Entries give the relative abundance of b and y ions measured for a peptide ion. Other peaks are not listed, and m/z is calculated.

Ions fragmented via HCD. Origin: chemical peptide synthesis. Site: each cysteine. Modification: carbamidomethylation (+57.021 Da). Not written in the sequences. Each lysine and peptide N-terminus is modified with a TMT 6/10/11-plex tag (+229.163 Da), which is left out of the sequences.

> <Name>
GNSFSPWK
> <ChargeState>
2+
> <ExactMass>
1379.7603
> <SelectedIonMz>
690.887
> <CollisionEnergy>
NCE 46
#Ion m/z|Relative|label
376.276|100|y1
488.267|94|b3
401.235|62|b2
659.408|57|y3
635.335|55|b4
287.192|46|b1
722.367|32|b5
562.355|28|y2
746.440|15|y4
819.420|2|b6

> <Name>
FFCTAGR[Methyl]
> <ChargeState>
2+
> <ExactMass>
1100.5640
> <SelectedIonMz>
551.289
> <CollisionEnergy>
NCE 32
#Ion m/z|Relative|label
189.135|100|y1
725.340|81|y6
377.239|65|b1
913.444|52|b6
856.422|42|b5
785.385|35|b4
578.271|28|y5
684.338|28|b3
524.307|26|b2
246.156|10|y2
317.193|10|y3
418.241|10|y4

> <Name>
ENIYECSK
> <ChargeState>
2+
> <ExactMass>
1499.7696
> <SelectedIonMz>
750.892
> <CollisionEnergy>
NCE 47
#Ion m/z|Relative|label
473.256|100|b2
359.213|75|b1
586.340|31|b3
376.276|21|y1
463.308|18|y2
623.338|17|y3
749.403|12|b4
752.381|8|y4
915.444|6|y5
878.446|5|b5
1038.476|1|b6

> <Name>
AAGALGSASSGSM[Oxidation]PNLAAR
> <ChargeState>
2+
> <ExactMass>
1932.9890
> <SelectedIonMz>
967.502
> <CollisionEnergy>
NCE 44
#Ion m/z|Relative|label
500.303|100|b4
429.266|94|b3
301.207|85|b1
175.119|78|y1
372.244|52|b2
641.373|41|y6
613.387|40|b5
757.441|32|b7
670.409|29|b6
430.277|22|y4
828.478|18|b8
246.156|17|y2
317.193|11|y3
915.510|11|b9
1146.595|11|b12
1059.563|9|b11
1002.542|7|b10